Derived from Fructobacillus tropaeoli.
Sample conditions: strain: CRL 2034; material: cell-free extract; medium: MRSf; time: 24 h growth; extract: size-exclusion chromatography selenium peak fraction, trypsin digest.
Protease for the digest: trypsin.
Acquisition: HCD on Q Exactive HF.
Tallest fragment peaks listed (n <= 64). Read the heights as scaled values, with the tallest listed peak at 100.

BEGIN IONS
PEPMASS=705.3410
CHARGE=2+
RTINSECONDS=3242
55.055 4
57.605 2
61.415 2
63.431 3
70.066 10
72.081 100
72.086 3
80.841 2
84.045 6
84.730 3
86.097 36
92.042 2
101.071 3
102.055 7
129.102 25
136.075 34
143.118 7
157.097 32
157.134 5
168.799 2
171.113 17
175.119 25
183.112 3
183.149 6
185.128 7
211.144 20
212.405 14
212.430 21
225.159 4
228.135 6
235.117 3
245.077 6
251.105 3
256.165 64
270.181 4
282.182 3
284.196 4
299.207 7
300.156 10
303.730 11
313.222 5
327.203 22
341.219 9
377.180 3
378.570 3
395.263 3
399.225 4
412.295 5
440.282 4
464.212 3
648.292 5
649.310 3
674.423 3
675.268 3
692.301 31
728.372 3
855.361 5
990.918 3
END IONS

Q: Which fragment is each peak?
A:
175.119 → y1 +R
377.180 → y3 +SD
464.212 → y4 +S
692.301 → y6 +PM
855.361 → y7 +Y
157.097 → b2 +GV
256.165 → b3 +V
327.203 → b4 +A
440.282 → b5 +L
675.268 → y6-NH3
129.102 → a2
299.207 → a4
143.118 → int VA-CO
157.134 → int AL-CO
171.113 → int VA
185.128 → int AL
270.181 → int VVA
284.196 → int VAL
300.156 → int ALD
399.225 → int VALD
70.066 → Imm-P
72.081 → Imm-V
86.097 → Imm-L/I
136.075 → Imm-Y

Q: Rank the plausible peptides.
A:
- GVVALDYPMSSDR | 99%

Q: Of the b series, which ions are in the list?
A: b2, b3, b4 and b5.